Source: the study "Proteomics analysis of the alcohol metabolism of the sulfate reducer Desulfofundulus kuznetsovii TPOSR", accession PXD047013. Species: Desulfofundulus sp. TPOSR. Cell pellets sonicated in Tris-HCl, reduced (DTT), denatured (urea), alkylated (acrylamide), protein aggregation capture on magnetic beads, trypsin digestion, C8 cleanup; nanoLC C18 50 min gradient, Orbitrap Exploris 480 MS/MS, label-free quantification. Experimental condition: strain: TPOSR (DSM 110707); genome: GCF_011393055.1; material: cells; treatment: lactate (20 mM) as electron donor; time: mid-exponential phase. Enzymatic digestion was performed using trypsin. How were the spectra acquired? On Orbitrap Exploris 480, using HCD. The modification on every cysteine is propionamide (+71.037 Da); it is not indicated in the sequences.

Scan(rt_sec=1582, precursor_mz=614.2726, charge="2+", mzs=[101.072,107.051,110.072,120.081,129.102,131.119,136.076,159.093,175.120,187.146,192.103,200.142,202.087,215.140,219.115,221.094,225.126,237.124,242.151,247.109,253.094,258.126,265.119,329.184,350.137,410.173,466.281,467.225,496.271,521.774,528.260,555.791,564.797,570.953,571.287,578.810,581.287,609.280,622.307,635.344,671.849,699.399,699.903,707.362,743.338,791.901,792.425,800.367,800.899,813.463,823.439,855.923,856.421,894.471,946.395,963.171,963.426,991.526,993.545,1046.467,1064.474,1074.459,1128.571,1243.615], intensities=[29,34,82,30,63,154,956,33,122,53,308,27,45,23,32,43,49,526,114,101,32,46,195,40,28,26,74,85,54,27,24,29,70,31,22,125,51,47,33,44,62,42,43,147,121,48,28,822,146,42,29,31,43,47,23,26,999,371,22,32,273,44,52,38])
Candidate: YTYGEFYER
Probability correct: 99%
Elemental formula: C58H74N12O18
Precursor mass error: +5.1 ppm
Backbone bonds with an ion: 6 of 8
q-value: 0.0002
Order not shown by the fragments: E5-F6, Y7-E8
Identified fragments: imm F at 120.081; imm Y at 136.076; y1 at 175.120; internal YG at 221.094; a2 at 237.124; b2-H2O at 247.109; b2 at 265.119; internal YGE at 350.137; b3-H2O at 410.173; y3 at 467.225; y5 at 743.338; y6 at 800.367; y7-NH3 at 946.395; y7 at 963.426; y8-H2O at 1046.467; y8 at 1064.474